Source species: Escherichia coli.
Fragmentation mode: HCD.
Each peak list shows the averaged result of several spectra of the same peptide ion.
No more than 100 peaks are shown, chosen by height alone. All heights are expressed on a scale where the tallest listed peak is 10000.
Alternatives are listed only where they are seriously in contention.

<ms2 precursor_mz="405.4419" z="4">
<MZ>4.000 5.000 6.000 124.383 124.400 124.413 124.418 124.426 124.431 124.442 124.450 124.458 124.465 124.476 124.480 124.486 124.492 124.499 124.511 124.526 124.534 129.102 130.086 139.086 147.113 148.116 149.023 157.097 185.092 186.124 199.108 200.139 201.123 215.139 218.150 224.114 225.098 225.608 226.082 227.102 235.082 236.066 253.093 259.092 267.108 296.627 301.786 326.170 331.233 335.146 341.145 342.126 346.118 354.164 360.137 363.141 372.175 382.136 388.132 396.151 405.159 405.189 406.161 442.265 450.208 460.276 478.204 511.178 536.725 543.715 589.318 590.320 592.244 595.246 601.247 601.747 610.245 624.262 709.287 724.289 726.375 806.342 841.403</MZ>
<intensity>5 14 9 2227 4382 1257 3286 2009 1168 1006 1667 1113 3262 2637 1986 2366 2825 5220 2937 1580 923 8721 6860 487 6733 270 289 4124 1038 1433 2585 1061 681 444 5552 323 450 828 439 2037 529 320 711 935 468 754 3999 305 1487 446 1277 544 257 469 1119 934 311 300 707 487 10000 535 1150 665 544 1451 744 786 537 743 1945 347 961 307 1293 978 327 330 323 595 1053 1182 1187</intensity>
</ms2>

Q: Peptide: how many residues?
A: Number of residues: 14.

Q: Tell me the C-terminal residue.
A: The residue is lysine (K).

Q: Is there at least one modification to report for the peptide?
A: Nope.

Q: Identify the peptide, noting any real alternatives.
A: {"SPENHNVDHEEIAK": 0.99}

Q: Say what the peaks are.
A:
147.113 y1
218.150 y2
331.233 y3
460.276 y4
589.318 y5
726.375 y6
841.403 y7
185.092 b2
129.102 y1-H2O
130.086 y1-NH3
200.139 y2-H2O
201.123 y2-NH3
442.265 y4-H2O
157.097 a2
341.145 int(PEN)
354.164 int(EEI-H2O)
372.175 int(EEI)
382.136 int(DHE)
396.151 int(HEE)
478.204 int(PENH)
511.178 int(DHEE)
592.244 int(PENHN)
148.116 y1+i
590.320 y5+i

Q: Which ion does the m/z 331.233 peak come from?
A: The ion y3 gives the peak at m/z 331.233; it corresponds to the last 3 residues (IAK), charge 1+.